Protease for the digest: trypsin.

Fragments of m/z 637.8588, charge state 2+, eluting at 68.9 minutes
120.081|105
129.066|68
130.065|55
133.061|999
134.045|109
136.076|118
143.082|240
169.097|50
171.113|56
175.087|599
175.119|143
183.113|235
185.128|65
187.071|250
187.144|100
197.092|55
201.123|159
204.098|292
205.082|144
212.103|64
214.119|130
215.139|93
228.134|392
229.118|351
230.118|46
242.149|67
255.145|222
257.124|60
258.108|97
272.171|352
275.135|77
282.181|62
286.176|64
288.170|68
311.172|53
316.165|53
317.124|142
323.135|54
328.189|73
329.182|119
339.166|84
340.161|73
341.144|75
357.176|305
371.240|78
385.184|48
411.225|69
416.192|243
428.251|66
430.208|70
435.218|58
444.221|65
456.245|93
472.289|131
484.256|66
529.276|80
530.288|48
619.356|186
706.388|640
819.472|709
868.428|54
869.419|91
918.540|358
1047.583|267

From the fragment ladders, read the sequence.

Precursor m/z = 637.8588, charge = 2+, neutral mass = 1273.703 Da.

Stepping through the y ions from the C-terminus, beginning from water plus a proton (19.018):
y1 175.119: +156.101 = R
y2 272.171: +97.052 = P
y3 371.240: +99.069 = V
y4 472.289: +101.049 = T
y5 619.356: +147.067 = F
y6 706.388: +87.032 = S
y7 819.472: +113.084 = L/I
y8 918.540: +99.068 = V
y9 1047.583: +129.043 = E
Spacing between the final y ion and MH+: 227.13 = a mass that would fit A + R, or L/I + N, or Q + V

b ions: N-terminus first, starting mass one proton (1.007):
b ion 129.066: +128.059 = a mass that would fit Q, or A + G
b ion 228.134: +99.068 = V
b ion 357.176: +129.042 = E
b ion 456.245: +99.069 = V

The steps fix [128.059]VEVLSFTVPR, where a mass stands for residues that they leave open. L = Leu or Ile.

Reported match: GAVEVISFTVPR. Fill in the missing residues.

Gap 128.059 -> GA (128.059)
Calculated mass 1273.703 Da; observed 1273.703 Da.

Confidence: almost certain, 99%
Fragment matches: Imm-F 120.081; b2 129.066; y1 175.119; b3 228.134; y2-17 255.145; y2 272.171; int VEV 328.189; a4 329.182; b4-18 339.166; b4 357.176; y3 371.240; a5 428.251; b5 456.245; y4 472.289; y5 619.356; y6 706.388; y7 819.472; y8 918.540; y9 1047.583